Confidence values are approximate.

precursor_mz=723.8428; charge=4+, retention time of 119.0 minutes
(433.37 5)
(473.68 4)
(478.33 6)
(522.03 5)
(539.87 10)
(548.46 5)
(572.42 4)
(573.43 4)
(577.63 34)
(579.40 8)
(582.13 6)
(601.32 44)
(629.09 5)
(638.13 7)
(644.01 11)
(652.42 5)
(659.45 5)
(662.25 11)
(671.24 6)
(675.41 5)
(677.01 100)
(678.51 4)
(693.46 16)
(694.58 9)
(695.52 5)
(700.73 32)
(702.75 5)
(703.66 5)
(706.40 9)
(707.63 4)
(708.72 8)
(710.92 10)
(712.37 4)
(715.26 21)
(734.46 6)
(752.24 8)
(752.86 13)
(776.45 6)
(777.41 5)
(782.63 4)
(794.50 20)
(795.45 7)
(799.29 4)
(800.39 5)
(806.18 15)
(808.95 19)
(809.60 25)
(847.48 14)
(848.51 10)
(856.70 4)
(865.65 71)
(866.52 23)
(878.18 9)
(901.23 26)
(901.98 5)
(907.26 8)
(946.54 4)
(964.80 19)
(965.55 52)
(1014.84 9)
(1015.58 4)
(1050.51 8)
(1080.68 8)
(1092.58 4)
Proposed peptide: (tmt)-NHEESSETMNDLLAQVATNTDTSR (0.99)
Mods: a TMT 6/10/11-plex tag on the N-terminus
Calculated monoisotopic mass: 2891.3406 Da
Intensity explained: 28%
Bonds covered: 8 of 23
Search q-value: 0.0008
Taxon: Homo sapiens
Residues whose order the peaks leave open: N1-L12, L13-A14, D21-R24
Fragment annotation: 865.65 (y8 or b13(2+)), 901.23 (b14(2+)), 794.50 (y7), 808.95 (b12(2+)), 964.80 (y9), 693.46 (y6), 847.48 (y8-H2O), 848.51 (y8-H2O 13C), 1014.84 (b16(2+)), 694.58 (y6 13C), 579.40 (y5), 795.45 (y7 13C), 478.33 (y4), 1092.58 (y10)

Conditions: Organism(s): Homo sapiens. Conditions of this sample: run type: fraction series; strain: Jurkat; material: cells; health: T-cell acute lymphoblastic leukemia cell line; time: 4 hours; tmt channels: vehicle (DMSO) x3, ALV1 1 µM, ALV2 1 µM; fraction: 15. The digesting enzyme was trypsin. Which instrument and fragmentation? Orbitrap Fusion Lumos and CID. Expect fragment mass errors of up to 0.5 m/z.